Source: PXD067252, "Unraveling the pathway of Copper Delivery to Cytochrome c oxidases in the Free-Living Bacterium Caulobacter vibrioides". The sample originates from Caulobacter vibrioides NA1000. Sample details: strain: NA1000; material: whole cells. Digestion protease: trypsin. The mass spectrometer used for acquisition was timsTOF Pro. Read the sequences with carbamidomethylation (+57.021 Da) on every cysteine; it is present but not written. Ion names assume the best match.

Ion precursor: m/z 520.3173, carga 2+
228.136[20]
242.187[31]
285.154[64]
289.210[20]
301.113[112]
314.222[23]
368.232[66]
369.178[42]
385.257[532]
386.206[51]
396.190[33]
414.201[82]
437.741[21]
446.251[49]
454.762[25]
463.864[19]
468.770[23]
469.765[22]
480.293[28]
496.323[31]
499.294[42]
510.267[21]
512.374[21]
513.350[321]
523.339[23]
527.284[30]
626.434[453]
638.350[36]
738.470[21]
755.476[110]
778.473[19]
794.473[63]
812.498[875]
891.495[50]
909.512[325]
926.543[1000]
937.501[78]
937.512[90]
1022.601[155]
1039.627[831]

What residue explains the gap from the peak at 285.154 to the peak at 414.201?
The interval measures 129.047 and matches glutamate (E), residue mass 129.043.

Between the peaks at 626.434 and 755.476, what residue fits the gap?
Subtraction gives 129.042, which matches the residue mass of glutamate (E) (129.043).

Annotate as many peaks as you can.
[(228.136, "b2+"), (242.187, "internal LK"), (285.154, "b3+"), (301.113, "internal NGE"), (368.232, "y3-NH3+"), (385.257, "y3+"), (386.206, "a4+"), (396.190, "b4-H2O+"), (414.201, "b4+"), (454.762, "y8-H2O++"), (496.323, "y4-NH3+"), (513.350, "y4+"), (527.284, "b5+"), (626.434, "y5+"), (638.350, "b6-NH3+"), (755.476, "y6+"), (812.498, "y7+"), (909.512, "y8-NH3+"), (926.543, "y8+"), (1039.627, "parent+")]

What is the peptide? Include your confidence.
INGELKPLR
Reliability: almost certain

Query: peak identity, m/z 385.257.
m/z 385.257 is identified as y3+, representing the last 3 residues (PLR), charge 1+.

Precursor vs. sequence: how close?
The m/z should be 520.3166 in theory, so the error is +1.4 ppm.

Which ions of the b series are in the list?
b2, b3, b4 and b5.